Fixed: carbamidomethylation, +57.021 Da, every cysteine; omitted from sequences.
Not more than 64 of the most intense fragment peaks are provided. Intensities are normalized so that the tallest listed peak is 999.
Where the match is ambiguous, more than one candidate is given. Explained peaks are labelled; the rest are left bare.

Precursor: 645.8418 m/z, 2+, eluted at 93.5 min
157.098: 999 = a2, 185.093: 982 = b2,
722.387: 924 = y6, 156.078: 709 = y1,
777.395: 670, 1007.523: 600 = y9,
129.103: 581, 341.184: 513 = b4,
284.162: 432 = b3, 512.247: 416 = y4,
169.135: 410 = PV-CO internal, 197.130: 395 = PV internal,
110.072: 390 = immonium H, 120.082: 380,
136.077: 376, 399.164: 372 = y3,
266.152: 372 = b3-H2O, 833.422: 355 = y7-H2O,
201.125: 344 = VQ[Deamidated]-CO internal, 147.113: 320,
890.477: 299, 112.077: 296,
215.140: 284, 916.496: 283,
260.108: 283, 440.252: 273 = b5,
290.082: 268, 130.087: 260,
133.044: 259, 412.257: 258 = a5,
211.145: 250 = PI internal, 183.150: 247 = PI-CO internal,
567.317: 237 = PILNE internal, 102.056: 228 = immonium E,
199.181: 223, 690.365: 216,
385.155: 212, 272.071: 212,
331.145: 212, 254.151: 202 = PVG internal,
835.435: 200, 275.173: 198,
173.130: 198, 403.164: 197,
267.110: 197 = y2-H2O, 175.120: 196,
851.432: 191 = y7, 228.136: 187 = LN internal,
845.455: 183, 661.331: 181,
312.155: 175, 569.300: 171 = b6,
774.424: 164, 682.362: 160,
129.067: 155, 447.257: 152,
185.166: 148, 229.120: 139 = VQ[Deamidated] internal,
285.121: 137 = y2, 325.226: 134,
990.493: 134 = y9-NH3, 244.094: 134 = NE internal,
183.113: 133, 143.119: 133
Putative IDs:
  SPVGVQ[Deamidated]PILNEH (99%)
Elemental formula: C57H91N15O19; Precursor mass error: +5.8 ppm; Matched intensity: 57%; Neutral mass: 1289.669 Da

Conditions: The sample originates from Homo sapiens. Conditions of this sample: method: Q Exactive, LC-MS/MS. Tandem mass spectra were obtained by HCD.